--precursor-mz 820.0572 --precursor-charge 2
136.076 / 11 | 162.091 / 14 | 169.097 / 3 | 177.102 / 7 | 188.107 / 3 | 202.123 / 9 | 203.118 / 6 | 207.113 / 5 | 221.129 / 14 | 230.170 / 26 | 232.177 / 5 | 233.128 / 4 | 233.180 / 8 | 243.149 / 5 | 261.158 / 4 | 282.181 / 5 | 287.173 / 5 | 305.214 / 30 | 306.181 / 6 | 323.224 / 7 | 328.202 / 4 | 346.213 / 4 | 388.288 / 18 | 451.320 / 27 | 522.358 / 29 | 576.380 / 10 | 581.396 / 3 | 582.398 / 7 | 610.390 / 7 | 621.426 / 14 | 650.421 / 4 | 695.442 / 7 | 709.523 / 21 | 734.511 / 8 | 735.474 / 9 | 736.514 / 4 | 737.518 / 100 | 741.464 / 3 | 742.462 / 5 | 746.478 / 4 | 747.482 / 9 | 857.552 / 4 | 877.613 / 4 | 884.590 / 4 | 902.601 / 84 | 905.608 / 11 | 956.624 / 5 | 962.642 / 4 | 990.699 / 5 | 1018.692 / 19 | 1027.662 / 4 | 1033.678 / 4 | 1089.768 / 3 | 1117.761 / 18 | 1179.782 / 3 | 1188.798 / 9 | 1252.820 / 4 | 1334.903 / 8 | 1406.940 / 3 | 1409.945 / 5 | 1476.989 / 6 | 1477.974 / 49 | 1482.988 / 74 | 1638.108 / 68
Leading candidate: (+304.21)-K(+304.21)PALVAK(+304.21)
Match probability: 99%
Other candidates: -
Mass error: -0.9 ppm
Matched intensity: 44%
Bonds covered: 5 of 6
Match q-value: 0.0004
Precursor neutral mass: 1638.100 Da
Order not fixed by the main ion series: P2-A3
Fragment annotation: 282.181 int PAL, 305.214 cleaved tag, 451.320 y1, 522.358 y2, 621.426 y3, 709.523 a1, 734.511 y4, 737.518 b1, 877.613 a3, 902.601 y6, 905.608 b3, 990.699 a4, 1018.692 b4, 1089.768 a5, 1117.761 b5, 1188.798 b6

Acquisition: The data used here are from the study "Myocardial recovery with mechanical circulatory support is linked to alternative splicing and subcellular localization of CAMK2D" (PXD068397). Sample from Homo sapiens. The peptides come from proteins digested with trypsin. Spectrometer: Q Exactive HF-X. Charge deconvolution was applied to those fragments whose charge was readable.